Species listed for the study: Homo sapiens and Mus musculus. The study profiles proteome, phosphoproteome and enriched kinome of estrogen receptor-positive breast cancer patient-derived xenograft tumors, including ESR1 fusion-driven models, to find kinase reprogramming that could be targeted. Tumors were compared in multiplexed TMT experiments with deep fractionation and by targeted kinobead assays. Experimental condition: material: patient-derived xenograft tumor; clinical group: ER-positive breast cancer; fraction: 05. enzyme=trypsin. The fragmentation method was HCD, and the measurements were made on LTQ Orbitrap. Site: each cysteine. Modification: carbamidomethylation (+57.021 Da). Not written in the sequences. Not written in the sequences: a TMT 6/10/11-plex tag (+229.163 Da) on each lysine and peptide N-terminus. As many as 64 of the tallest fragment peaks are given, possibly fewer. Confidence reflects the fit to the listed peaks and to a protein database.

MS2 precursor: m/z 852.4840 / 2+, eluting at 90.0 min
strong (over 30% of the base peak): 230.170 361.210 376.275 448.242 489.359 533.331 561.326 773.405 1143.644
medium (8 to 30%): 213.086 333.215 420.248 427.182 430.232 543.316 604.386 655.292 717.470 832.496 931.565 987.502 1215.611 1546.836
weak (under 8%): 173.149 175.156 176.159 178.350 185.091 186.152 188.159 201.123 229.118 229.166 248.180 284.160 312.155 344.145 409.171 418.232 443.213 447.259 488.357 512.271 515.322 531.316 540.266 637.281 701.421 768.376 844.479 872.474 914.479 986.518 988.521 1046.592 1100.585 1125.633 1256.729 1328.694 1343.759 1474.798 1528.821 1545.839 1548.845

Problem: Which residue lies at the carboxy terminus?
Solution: Lysine, written K.

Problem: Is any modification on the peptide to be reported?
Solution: None to report.

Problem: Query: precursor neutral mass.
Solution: The value is 1702.953 Da, the product of (m/z − 1.00728) and 2.

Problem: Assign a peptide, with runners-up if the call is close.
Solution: MSLPDVDLDLK [0.99]

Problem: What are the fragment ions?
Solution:
- 376.28: y1 +K
- 489.36: y2 +L
- 604.39: y3 +D
- 717.47: y4 +L
- 832.50: y5 +D
- 931.57: y6 +V
- 1046.59: y7 +D
- 1143.64: y8 +P
- 1256.73: y9 +L
- 1343.76: y10 +S
- 361.21: b1 +M
- 448.24: b2 +S
- 561.33: b3 +L
- 773.41: b5 +PD
- 872.47: b6 +V
- 987.50: b7 +D
- 1100.59: b8 +L
- 1215.61: b9 +D
- 1328.69: b10 +L
- 1125.63: y8-H2O
- 430.23: b2-H2O
- 543.32: b3-H2O
- 333.22: a1
- 420.25: a2
- 533.33: a3
- 844.48: a6
- 185.09: internal PD-CO
- 201.12: internal SL
- 213.09: internal PD
- 229.12: internal DL
- 312.16: internal PDV
- 344.15: internal DLD
- 427.18: internal PDVD
- 443.21: internal DVDL
- 540.27: internal PDVDL
- 655.29: internal PDVDLD
- 230.17: tag ion

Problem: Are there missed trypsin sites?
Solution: It has none.

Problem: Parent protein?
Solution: Neuroblast differentiation-associated protein AHNAK (AHNAK, Q09666, Homo sapiens), residues 1067 to 1077.

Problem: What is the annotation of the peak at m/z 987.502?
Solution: The peak at m/z 987.502 belongs to b7, i.e. the first 7 residues (MSLPDVD), charge 1+.

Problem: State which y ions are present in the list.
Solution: y1, y2, y3, y4, y5, y6, y7, y8, y9 and y10.